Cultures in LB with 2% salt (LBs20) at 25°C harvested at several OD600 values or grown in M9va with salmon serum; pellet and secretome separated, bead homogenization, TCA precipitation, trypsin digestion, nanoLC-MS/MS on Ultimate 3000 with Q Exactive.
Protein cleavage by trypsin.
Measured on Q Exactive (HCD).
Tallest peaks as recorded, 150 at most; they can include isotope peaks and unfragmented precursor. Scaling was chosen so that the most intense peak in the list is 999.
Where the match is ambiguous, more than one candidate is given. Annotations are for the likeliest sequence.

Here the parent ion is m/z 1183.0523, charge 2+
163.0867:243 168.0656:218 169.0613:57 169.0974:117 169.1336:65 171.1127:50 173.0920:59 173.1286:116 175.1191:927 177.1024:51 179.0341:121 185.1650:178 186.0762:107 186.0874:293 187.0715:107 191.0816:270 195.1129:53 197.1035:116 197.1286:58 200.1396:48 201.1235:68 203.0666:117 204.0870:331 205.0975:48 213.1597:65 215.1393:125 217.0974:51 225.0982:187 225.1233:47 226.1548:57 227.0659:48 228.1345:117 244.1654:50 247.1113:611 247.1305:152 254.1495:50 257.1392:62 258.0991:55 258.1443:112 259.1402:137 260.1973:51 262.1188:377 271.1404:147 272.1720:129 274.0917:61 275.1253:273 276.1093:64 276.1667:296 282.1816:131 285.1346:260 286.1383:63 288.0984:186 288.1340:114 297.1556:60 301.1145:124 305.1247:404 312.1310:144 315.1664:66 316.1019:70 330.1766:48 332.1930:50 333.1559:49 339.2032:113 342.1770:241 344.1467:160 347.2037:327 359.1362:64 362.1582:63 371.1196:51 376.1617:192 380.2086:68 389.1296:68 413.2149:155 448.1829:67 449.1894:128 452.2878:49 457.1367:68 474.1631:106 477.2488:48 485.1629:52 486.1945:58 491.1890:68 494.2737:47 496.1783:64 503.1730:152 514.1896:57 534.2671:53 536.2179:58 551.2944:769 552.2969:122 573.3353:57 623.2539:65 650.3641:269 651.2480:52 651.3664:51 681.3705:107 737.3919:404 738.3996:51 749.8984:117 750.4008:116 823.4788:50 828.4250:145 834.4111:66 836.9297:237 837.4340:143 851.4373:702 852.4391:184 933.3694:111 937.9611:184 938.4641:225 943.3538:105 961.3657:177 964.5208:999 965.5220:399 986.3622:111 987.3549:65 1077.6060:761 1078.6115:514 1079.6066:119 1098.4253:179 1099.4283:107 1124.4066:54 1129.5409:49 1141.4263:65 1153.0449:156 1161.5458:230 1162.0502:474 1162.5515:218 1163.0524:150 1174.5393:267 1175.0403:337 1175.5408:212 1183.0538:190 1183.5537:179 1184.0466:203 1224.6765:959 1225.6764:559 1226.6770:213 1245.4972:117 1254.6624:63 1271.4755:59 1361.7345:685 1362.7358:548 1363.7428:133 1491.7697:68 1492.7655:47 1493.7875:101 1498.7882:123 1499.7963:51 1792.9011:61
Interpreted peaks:
175.1191: y1
276.1667: y2
347.2037: y3
494.2737: y4
551.2944: y5
650.3641: y6
737.3919: y7
851.4373: y8
964.5208: y9
1077.6060: y10
1224.6765: y11
1361.7345: y12
681.3705: y12++
1498.7882: y13
749.8984: y13++
836.9297: y15++
937.9611: y17++
191.0816: b1
305.1247: b2
376.1617: b3
491.1890: b4
1141.4263: b10
259.1402: y2-NH3
330.1766: y3-NH3
477.2488: y4-NH3
534.2671: y5-NH3
834.4111: y8-NH3
828.4250: y15-NH3++
288.0984: b2-NH3
359.1362: b3-NH3
474.1631: b4-NH3
986.3622: b9-H2O
1124.4066: b10-NH3
1271.4755: b11-NH3
163.0867: a1
1174.5393: p-NH3++
1183.0538: p++
173.0920: int(AT)
177.1024: int(GF-CO)
186.0874: int(NA)
187.0715: int(AD)
197.1035: int(SH-CO)
200.1396: int(LN-CO)
203.0666: int(DS)
205.0975: int(GF)
225.0982: int(SH)
228.1345: int(LN)
247.1305: int(HH-CO)
257.1392: int(HF-CO)
275.1253: int(HH)
285.1346: int(HF)
297.1556: int(LNS-H2O)
301.1145: int(NAD)
312.1310: int(SSH)
315.1664: int(LNS)
344.1467: int(SHH-H2O)
362.1582: int(SHH)
389.1296: int(ADSD)
449.1894: int(SSHH)
286.1383: int(HF) iso1
552.2969: y5 iso1
651.3664: y6 iso1
738.3996: y7 iso1
750.4008: y13++ iso1
837.4340: y15++ iso1
852.4391: y8 iso1
938.4641: y17++ iso1
965.5220: y9 iso1
1078.6115: y10 iso1
1079.6066: y10 iso2
1175.0403: p-NH3++ iso1
1175.5408: p-NH3++ iso2
1183.5537: p++ iso1
1184.0466: p++ iso2
1225.6764: y11 iso1
1226.6770: y11 iso2
1362.7358: y12 iso1
1363.7428: y12 iso2
1499.7963: y13 iso1
ID: (carb)-FNADSDSSHHFILNSVGFATR
Conf.: 80%
Alternative assignments: none